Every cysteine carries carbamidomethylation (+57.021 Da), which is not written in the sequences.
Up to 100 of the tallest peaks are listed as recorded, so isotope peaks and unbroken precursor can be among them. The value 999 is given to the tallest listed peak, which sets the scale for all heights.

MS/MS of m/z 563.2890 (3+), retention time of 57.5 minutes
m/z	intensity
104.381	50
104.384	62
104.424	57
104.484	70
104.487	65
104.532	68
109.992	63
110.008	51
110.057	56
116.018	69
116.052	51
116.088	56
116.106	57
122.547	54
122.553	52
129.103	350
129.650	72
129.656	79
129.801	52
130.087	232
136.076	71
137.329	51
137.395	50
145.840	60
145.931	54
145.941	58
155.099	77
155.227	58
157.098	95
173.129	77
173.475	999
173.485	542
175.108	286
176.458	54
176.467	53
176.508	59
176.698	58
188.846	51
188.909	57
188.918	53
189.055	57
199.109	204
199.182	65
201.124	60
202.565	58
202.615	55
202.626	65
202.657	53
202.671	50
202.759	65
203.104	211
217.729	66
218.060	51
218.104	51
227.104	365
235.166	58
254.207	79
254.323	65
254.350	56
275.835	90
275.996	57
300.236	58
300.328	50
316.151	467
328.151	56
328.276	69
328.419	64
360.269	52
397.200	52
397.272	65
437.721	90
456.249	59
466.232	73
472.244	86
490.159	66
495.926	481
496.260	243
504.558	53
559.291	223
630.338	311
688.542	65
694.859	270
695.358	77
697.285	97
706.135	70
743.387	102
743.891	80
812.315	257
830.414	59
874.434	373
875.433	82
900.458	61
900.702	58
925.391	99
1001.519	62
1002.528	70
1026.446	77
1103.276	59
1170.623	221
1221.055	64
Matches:
  TTPEGSIKPFEGKPEA, 90%
Modifications: none
Elemental formula: C75H118N18O26
Calculated monoisotopic mass: 1686.8465 Da
Error: -0.8 ppm
Share of listed intensity explained: 31%
Bonds covered: 7 of 15
Measured neutral mass: 1686.845 Da
Specificity: one end was not made by the enzyme
Order not fixed by the main ion series: G5-I7, F10-K13, P14-A16
Matched peaks: 495.926 y14^3, 316.151 y3, 874.434 y8, 630.338 y12^2, 175.108 a2, 694.859 y13^2, 496.260 y14^3 isotope, 559.291 internal-PFEGK, 203.104 b2, 743.387 y14^2, 437.721 y8^2, 875.433 y8 isotope, 743.891 y14^2 isotope, 695.358 y13^2 isotope, 1002.528 y9, 456.249 b9^2, 328.151 internal-TPE

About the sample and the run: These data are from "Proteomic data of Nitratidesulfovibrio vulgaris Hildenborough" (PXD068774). Sample species: Nitratidesulfovibrio vulgaris str. Hildenborough. Experimental condition: strain: Hildenborough DSM 644; material: whole cell pellet; treatment: no sulfamethoxazole; dose: 0 µM; medium: hydrogen, acetate, sulfate; time: day 31, late stationary phase; extract: tryptic digest of crude extract. The proteins were cleaved with trypsin. Acquisition details: instrument Orbitrap Fusion, fragmentation HCD.